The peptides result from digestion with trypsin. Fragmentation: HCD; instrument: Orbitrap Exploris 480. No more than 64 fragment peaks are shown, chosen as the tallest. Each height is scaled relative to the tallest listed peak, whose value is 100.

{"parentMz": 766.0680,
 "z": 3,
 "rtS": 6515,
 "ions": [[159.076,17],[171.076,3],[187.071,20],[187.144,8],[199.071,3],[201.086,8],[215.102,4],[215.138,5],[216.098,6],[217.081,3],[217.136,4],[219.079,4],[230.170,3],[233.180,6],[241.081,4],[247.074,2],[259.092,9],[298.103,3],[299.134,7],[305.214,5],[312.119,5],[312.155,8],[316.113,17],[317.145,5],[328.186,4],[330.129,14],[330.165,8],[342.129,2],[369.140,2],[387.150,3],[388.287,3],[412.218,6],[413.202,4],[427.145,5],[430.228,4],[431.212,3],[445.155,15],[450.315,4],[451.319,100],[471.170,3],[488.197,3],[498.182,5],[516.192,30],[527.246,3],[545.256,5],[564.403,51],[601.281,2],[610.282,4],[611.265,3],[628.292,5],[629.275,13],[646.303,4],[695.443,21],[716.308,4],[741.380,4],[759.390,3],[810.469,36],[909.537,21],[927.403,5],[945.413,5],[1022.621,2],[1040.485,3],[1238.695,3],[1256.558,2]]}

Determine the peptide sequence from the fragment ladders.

The 3+ precursor at m/z 766.0680 corresponds to a neutral mass of 2295.182 Da.

Here is the y series, read from the C-terminus and starting from water plus a proton (19.018):
y1 451.319: +432.301 = K(+304.21)
y2 564.403: +113.084 = L/I
y3 695.443: +131.040 = M
y4 810.469: +115.026 = D
y5 909.537: +99.068 = V
y6 1022.621: +113.084 = L/I
y8 1238.695: +216.074 = a gap (could be D + T, or E + S, in either order)
Last y -> MH+ (whole peptide): 1057.49 = an unassigned stretch

b series, N-terminal end first, starting from the mass of a proton (1.007):
b? 187.071: +186.064 = a gap (could be W, or A + D, or E + G, in either order)
b? 316.113: +129.042 = E
b? 445.155: +129.042 = E
b? 516.192: +71.037 = A
b? 629.275: +113.083 = L/I
b? 716.308: +87.033 = S
b? 945.413: +229.105 = a gap (could be Q + T, in either order)

From b 945.413, y 1238.695 and the neutral mass: 113.09 = L/I

Partial sequence: <186.064>EEALS<229.105>L<216.074>LVDMLK(+304.21). L is written for L/I.

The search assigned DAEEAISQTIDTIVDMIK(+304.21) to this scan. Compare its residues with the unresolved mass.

186.064 Da is DA, whose residues add up to 186.064.
229.105 Da is QT, whose residues add up to 229.106.
216.074 Da is DT, whose residues add up to 216.075.
The peptide's calculated mass is 2295.184 Da.

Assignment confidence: confident
Peak identities: a2 (159.08); b2 (187.07); int(TI-CO) (187.14); int(DT-H2O) (199.07); int(AE) (201.09); int(VD) (215.10); int(TI) (215.14); int(SQ) (216.10); int(DT) (217.08); int(DM-CO) (219.08); int(EE-H2O) (241.08); int(DM) (247.07); int(EE) (259.09); b3-H2O (298.10); int(SQT-H2O) (299.13); tag ion (305.21); int(AEE-H2O) (312.12); int(TID-H2O) (312.16); b3 (316.11); int(SQT) (317.15); int(IVD) (328.19); int(AEE) (330.13); int(TID) (330.17); b4-H2O (427.15); int(ISQT) (430.23); int(TIDT) (431.21); b4 (445.16); y1 (451.32); a5 (488.20); b5-H2O (498.18); b5 (516.19); y2 (564.40); a6 (601.28); b6-H2O (611.27); b6 (629.28); y3 (695.44); b7 (716.31); y4 (810.47); y5 (909.54); b9-H2O (927.40); b9 (945.41); y6 (1022.62); b10-H2O (1040.49); y8 (1238.70); b12-H2O (1256.56)